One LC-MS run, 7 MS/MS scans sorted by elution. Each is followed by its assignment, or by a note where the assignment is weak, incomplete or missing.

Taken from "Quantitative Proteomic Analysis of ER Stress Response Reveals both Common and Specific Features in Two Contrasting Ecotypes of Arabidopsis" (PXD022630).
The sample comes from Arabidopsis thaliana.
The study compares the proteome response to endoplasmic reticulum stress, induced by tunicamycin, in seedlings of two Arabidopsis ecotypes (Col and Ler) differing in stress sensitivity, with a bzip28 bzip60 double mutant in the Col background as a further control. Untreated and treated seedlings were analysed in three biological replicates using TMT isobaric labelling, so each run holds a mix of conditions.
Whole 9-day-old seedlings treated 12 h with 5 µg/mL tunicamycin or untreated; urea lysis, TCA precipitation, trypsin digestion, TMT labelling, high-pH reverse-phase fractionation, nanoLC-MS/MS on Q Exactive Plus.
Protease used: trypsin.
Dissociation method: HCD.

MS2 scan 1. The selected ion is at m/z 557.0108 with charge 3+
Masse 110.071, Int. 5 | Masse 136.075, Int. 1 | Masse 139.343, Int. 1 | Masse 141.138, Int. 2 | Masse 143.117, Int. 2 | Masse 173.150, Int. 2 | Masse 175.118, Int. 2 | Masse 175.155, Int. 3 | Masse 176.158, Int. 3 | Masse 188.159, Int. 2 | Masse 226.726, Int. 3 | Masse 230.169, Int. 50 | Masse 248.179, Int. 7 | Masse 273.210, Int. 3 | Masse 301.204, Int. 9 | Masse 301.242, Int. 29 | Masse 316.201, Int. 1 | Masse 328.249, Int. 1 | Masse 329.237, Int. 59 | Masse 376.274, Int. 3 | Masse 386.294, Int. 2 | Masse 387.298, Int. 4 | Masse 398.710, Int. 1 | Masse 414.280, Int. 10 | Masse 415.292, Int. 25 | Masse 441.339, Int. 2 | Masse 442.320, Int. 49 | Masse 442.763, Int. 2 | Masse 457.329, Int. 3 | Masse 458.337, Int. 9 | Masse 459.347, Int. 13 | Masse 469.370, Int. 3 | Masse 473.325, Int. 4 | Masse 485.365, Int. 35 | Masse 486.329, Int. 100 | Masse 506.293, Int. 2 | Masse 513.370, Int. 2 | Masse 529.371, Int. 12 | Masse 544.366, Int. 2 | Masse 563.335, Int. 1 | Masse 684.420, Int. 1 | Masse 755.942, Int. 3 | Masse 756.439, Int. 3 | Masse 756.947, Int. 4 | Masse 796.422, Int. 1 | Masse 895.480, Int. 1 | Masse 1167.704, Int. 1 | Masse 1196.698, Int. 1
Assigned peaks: 376.274 [y1+ +K(tmt)] | 473.325 [y2+ +P] | 544.366 [y3+ +A] | 329.237 [y4++ +I] | 506.293 [b7++] | 796.422 [b5-NH3+] | 398.710 [b5-NH3++] | 895.480 [b6-NH3+] | 230.169 [tag ion]
Possible sequences:
1. (tmt)-SDRPQVVIAPK(tmt) with an M+1 precursor	likely, 65%
2. (tmt)-VIGSHFRGLPK(tmt)	unlikely, 10%
The evidence is split between these peptides.

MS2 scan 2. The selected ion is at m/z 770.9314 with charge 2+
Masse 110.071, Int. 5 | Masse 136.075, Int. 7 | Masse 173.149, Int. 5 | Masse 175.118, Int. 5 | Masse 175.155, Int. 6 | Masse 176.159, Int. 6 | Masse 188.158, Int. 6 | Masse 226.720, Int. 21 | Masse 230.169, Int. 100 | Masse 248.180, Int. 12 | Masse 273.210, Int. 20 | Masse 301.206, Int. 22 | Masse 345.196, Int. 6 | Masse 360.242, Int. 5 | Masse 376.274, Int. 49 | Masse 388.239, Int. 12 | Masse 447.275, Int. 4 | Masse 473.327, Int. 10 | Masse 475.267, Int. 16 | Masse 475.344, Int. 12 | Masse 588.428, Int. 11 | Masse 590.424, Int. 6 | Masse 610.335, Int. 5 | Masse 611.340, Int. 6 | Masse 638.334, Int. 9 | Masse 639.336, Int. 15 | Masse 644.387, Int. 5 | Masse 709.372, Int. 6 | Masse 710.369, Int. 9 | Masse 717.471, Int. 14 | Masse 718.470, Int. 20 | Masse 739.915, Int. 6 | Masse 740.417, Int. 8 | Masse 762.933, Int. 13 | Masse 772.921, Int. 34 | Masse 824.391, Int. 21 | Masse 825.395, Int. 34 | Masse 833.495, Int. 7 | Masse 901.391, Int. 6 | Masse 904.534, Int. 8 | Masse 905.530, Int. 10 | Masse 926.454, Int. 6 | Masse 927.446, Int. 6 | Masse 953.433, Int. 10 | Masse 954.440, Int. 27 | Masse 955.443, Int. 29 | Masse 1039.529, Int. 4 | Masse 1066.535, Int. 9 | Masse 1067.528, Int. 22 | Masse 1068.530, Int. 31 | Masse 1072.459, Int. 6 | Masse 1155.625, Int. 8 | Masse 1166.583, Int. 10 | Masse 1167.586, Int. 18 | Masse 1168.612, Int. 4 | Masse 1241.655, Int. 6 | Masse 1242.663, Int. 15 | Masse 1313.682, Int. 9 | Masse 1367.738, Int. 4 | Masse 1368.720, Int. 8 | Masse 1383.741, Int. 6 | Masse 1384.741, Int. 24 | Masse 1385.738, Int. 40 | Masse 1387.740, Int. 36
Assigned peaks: 376.274 [y1+ +K(tmt)] | 475.344 [y2+ +V] | 588.428 [y3+ +L] | 717.471 [y4+ +E] | 301.206 [b1+ +(tmt)-A] | 388.239 [b2+ +S] | 475.267 [b3+ +S] | 638.334 [b4+ +Y] | 709.372 [b5+ +A] | 824.391 [b6+ +D] | 953.433 [b7+ +E] | 1066.535 [b8+ +L] | 273.210 [a1+] | 360.242 [a2+] | 447.275 [a3+] | 610.335 [a4+] | 136.075 [Y immonium] | 230.169 [tag ion]
Possible sequences:
1. (tmt)-ASSYADELVK(tmt)	confident, 99%

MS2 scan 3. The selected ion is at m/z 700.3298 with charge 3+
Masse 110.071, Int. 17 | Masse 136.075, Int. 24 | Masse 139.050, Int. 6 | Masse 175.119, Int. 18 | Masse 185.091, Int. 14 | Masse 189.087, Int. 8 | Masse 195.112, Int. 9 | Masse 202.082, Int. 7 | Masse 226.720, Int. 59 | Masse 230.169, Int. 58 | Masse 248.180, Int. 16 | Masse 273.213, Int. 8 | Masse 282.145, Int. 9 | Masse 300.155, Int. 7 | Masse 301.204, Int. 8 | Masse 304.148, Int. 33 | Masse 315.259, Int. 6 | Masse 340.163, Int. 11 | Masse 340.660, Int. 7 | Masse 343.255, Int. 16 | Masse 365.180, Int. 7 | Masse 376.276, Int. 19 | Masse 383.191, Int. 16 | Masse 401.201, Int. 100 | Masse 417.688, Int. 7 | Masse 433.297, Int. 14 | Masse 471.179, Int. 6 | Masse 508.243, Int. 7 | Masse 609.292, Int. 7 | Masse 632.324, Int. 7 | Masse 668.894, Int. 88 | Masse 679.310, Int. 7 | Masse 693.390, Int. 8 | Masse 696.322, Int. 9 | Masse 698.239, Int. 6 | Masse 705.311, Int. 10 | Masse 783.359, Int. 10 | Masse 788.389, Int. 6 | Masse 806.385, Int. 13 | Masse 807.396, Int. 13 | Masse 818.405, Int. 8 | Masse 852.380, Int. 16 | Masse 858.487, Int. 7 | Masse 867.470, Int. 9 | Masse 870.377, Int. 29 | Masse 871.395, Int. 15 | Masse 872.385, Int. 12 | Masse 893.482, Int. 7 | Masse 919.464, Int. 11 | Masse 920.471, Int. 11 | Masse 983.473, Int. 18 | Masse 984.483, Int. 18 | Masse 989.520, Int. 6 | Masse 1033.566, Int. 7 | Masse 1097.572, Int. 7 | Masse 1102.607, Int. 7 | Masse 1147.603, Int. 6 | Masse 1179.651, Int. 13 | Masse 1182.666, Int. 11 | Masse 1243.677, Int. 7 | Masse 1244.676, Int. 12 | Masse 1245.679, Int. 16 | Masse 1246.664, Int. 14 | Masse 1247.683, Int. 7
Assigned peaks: 304.148 [y3+ +PST] | 401.201 [y4+ +P] | 508.243 [b2+ +(tmt)-M(ox)M] | 609.292 [b3+ +T] | 696.322 [b4+ +S] | 783.359 [b5+ +S] | 870.377 [b6+ +S] | 983.473 [b7+ +L] | 189.087 [y2-H2O+] | 383.191 [y4-H2O+] | 632.324 [b4-CH4SO+] | 806.385 [b6-CH4SO+] | 852.380 [b6-H2O+] | 919.464 [b7-CH4SO+] | 282.145 [PPS internal] | 230.169 [tag ion] | 871.395 [b6+ 13C] | 872.385 [b6+ 13C2] | 920.471 [b7-CH4SO+ 13C] | 984.483 [b7+ 13C]
Possible sequences:
1. (tmt)-M(ox)MTSSSLLNSN(deam)GSAAPPST	likely, 70%
2. (tmt)-M(ox)MTSSSLLN(deam)SNGSAAPPST	unlikely, 15%

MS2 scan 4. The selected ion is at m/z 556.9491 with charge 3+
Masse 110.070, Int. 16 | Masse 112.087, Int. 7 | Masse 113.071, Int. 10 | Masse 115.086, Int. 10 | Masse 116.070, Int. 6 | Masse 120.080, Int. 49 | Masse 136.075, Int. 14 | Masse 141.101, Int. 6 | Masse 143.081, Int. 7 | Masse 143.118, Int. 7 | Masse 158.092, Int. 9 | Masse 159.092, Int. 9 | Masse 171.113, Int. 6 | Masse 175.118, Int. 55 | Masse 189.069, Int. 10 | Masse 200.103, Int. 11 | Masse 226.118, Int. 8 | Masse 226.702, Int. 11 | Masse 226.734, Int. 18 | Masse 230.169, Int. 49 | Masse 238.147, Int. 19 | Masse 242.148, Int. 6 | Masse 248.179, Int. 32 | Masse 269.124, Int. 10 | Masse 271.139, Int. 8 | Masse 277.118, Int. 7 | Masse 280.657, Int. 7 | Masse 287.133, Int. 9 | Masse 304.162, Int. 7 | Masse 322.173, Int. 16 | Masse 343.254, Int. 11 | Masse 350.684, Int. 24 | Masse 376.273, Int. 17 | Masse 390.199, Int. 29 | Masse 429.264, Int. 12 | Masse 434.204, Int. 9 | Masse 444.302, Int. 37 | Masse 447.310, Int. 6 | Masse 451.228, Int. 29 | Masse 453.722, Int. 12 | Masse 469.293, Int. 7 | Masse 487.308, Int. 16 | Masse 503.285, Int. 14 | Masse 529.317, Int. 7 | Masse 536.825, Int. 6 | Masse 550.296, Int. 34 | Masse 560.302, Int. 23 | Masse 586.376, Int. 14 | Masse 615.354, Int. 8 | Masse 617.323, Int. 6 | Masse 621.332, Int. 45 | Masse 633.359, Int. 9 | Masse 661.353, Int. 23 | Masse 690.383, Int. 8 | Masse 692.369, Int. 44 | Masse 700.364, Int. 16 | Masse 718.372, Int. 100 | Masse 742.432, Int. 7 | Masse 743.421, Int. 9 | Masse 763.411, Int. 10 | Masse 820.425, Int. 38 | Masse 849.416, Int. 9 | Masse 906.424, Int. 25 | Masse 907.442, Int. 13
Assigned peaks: 175.118 [y1+ +R] | 304.162 [y2+ +E] | 451.228 [y3+ +F] | 226.118 [y3++] | 550.296 [y4+ +V] | 621.332 [y5+ +A] | 692.369 [y6+ +A] | 763.411 [y7+ +A] | 820.425 [y8+ +G] | 390.199 [b1+ +(tmt)-C(cam)] | 503.285 [b2+ +I] | 560.302 [b3+ +G] | 661.353 [b4+ +T] | 718.372 [b5+ +G] | 849.416 [b6+ +M] | 906.424 [b7+ +G] | 158.092 [y1-NH3+] | 287.133 [y2-NH3+] | 434.204 [y3-NH3+] | 700.364 [b5-H2O+] | 633.359 [a4+] | 690.383 [a5+] | 115.086 [AA-CO internal] | 143.081 [AA internal] | 143.118 [IG-CO internal] | 171.113 [IG internal] | 189.069 [GM internal] | 200.103 [GAA internal] | 242.148 [AAV internal] | 271.139 [GAAA internal] | 277.118 [FE internal] | 112.087 [R-NH3 immonium] | 120.080 [F immonium] | 230.169 [tag ion] | 907.442 [b7+ 13C]
Possible sequences:
1. (tmt)-C(cam)IGTGMGAAAVFER	confident, 99%

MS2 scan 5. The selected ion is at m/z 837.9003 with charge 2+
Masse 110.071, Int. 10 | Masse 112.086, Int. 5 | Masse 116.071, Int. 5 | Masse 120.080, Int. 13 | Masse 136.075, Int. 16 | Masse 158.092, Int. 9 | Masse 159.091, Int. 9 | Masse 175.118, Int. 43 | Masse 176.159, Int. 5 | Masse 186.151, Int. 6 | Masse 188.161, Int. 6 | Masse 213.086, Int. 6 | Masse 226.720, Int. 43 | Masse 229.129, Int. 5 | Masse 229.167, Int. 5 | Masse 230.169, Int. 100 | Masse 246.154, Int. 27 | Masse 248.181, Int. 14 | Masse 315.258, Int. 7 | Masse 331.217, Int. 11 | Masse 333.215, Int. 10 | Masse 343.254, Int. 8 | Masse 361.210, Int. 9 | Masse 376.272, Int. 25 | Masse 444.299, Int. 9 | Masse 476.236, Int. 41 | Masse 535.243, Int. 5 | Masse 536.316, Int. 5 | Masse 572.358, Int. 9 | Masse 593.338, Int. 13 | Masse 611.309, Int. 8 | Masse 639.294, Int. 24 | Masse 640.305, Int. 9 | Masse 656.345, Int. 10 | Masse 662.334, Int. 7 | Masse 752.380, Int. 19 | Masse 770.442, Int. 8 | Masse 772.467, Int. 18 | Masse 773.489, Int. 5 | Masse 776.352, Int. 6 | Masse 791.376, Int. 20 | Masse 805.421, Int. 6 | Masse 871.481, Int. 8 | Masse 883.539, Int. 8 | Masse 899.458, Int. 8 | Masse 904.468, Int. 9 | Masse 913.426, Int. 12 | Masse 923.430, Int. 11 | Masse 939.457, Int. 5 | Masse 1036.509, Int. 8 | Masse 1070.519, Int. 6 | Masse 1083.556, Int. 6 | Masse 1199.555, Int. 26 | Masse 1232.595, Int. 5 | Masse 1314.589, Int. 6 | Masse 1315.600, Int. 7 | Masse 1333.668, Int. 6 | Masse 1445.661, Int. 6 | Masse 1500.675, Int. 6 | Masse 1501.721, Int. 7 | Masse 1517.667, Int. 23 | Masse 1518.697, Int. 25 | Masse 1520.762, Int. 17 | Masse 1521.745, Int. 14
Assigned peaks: 175.118 [y1+ +R] | 246.154 [y2+ +A] | 776.352 [y7+] | 923.430 [y8+ +F] | 1036.509 [y9+ +I] | 1314.589 [y11+ +DY] | 361.210 [b1+ +(tmt)-M] | 476.236 [b2+ +D] | 639.294 [b3+ +Y] | 752.380 [b4+ +I] | 899.458 [b5+ +F] | 1070.519 [b7+ +GN] | 1199.555 [b8+ +E] | 1500.675 [b11+ +TEA] | 158.092 [y1-NH3+] | 229.129 [y2-NH3+] | 333.215 [a1+] | 611.309 [a3+] | 112.086 [R-NH3 immonium] | 120.080 [F immonium] | 136.075 [Y immonium] | 230.169 [tag ion] | 640.305 [b3+ 13C] | 1315.600 [y11+ 13C]
Possible sequences:
1. (tmt)-MDYIFGNETEAR	confident, 99%

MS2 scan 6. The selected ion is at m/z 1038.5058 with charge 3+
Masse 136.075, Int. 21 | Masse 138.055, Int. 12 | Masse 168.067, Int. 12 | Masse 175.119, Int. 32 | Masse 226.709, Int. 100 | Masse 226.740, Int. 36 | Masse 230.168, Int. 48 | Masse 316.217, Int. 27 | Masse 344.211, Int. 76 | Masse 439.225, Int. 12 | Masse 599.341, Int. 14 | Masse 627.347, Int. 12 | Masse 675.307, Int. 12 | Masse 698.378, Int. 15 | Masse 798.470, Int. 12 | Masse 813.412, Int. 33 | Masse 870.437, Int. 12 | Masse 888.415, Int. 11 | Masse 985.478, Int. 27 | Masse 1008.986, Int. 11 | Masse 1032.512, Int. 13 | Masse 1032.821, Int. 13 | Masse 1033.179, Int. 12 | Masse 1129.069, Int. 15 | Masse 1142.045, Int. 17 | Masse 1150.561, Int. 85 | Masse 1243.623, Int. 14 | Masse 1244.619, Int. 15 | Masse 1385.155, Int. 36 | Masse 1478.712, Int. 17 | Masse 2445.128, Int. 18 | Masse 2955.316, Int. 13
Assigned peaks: 175.119 [y1+ +R] | 439.225 [y3+ +TY] | 888.415 [y7+] | 985.478 [y8+ +P] | 1008.986 [y16++] | 1150.561 [y19++ +GPE] | 1243.623 [y21++ +AD] | 1385.155 [y23++ +PW] | 344.211 [b1+ +(tmt)-N] | 627.347 [b3+ +PW] | 698.378 [b4+ +A] | 813.412 [b5+ +D] | 870.437 [b6+ +G] | 1142.045 [y19-NH3++] | 316.217 [a1+] | 599.341 [a3+] | 1032.512 [precursor-NH3+++] | 136.075 [Y immonium] | 230.168 [tag ion]
Possible sequences:
1. (tmt)-NPWADGPEYITQC(cam)PIRPGQTYTYR with an M+1 precursor	probable, 90%

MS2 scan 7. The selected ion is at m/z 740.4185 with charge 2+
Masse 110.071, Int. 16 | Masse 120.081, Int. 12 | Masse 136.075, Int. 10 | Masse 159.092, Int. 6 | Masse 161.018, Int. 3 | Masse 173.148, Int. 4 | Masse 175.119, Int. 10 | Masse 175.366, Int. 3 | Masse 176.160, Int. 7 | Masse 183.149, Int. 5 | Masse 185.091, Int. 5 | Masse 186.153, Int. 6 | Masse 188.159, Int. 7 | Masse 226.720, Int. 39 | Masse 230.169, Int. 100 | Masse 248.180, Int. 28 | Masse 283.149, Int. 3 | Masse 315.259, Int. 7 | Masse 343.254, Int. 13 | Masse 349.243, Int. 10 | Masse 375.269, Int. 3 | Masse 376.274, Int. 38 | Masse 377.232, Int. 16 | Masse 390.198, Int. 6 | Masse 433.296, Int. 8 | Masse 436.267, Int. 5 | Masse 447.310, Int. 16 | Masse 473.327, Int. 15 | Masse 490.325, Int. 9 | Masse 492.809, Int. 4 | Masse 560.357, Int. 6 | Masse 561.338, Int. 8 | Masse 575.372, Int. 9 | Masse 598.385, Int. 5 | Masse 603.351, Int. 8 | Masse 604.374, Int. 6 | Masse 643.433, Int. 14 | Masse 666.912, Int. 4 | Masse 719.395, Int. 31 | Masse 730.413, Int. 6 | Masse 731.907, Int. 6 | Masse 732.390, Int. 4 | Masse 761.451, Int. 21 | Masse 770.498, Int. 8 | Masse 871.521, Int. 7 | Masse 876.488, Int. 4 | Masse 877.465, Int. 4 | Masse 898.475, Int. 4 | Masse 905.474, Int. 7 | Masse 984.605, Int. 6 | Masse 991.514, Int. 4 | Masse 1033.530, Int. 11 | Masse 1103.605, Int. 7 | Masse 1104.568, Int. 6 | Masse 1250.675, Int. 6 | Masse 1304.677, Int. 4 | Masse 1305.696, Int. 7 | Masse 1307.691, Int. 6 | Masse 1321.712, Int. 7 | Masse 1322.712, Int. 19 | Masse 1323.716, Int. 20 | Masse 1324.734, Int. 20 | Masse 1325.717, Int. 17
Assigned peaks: 376.274 [y1+ +K(tmt)] | 447.310 [y2+ +A] | 575.372 [y3+ +Q] | 761.451 [y4+ +W] | 876.488 [y5+ +D] | 1103.605 [y7+ +LN] | 490.325 [b2+ +(tmt)-FL] | 604.374 [b3+ +N] | 719.395 [b4+ +D] | 905.474 [b5+ +W] | 1033.530 [b6+ +Q] | 1104.568 [b7+ +A] | 349.243 [a1+] | 877.465 [a5+] | 731.907 [precursor-NH3++] | 120.081 [F immonium] | 159.092 [W immonium] | 230.169 [tag ion]
Possible sequences:
1. (tmt)-FLNDWQAK(tmt)	confident, 99%